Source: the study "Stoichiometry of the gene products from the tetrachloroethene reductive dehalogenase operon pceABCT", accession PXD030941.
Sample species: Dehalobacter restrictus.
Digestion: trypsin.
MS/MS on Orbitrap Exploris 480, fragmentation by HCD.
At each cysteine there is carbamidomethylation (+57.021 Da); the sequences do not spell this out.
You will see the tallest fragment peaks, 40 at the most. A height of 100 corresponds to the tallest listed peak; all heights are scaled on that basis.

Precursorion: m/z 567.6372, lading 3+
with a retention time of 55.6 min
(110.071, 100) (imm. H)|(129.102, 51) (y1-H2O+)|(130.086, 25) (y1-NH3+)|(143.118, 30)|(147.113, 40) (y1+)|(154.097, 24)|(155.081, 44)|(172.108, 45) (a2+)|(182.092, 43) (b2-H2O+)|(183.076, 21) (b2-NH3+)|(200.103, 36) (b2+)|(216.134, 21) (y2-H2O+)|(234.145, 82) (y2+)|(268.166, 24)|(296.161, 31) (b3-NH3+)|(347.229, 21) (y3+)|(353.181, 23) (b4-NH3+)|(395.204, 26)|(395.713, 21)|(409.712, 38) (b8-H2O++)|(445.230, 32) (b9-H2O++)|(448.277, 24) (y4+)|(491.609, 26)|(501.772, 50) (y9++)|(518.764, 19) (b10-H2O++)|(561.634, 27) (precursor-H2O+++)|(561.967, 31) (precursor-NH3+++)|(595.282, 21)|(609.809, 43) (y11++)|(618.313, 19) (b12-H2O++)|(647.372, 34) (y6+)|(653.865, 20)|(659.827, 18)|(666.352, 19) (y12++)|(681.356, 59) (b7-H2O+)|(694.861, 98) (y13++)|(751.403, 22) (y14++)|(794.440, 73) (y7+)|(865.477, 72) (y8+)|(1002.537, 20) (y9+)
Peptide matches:
1. QAIGITDHAFAQTLSK: near certain
Modified residues: none; Mass error: +0.3 ppm; Backbone bonds with an ion: 12 of 15; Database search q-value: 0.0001; Source protein: M24 family metallopeptidase (GQ588_06830, A0A857DHJ2); Location: 136-151; Taxon: Dehalobacter restrictus; Measured neutral mass: 1699.890 Da; Order not shown by the fragments: Q1-A2, T6-D7, A11-Q12